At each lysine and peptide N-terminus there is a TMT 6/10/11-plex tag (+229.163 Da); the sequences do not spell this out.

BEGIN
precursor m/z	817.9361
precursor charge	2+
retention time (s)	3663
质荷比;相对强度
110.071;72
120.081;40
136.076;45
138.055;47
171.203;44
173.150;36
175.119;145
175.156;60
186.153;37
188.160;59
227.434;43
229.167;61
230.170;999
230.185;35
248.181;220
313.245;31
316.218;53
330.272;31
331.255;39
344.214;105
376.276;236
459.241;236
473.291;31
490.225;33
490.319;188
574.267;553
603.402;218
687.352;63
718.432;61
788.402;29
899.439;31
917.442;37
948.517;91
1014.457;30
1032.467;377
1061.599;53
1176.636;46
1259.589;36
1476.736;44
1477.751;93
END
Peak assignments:
  376.276 y1+ +K
  490.319 y2+ +N
  603.402 y3+ +I
  718.432 y4+ +D
  948.517 y6+ +ET
  1061.599 y7+ +I
  1176.636 y8+ +D
  344.214 b1+ +N
  459.241 b2+ +D
  574.267 b3+ +D
  687.352 b4+ +I
  917.442 b6+ +ET
  1032.467 b7+ +D
  1259.589 b9+ +IN
  473.291 y2-NH3+
  899.439 b6-H2O+
  1014.457 b7-H2O+
  316.218 a1+
  230.170 cleaved tag
First choice: NDDIETDINK (secure)
Modified residues: only the fixed ones
Elemental formula: C63[13C]8H117N15[15N]2O26
Calculated monoisotopic mass: 1633.8565 Da
Matched intensity: 73%
Bond coverage: 8 of 9
Source protein: Cytosolic carboxypeptidase 1 (AGTPBP1, Q9UPW5)
Protein positions: 396-405
Precursor neutral mass: 1633.858 Da

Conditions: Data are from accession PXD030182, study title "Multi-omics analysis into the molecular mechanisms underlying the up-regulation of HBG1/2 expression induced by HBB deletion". The sample analysed here came from Homo sapiens. The study asks how homozygous knockout of HBB in the human erythroid progenitor cell line HUDEP2 leads to up-regulation of HBG1/2 (fetal globin). Wild-type and HBB-knockout cells (three biological replicates each) were compared by ATAC-seq, RNA-seq, TMT-labelled proteomics and TiO2-enriched phosphoproteomics. Proteolysis was carried out with trypsin. Recorded with HCD fragmentation (instrument: LTQ Orbitrap).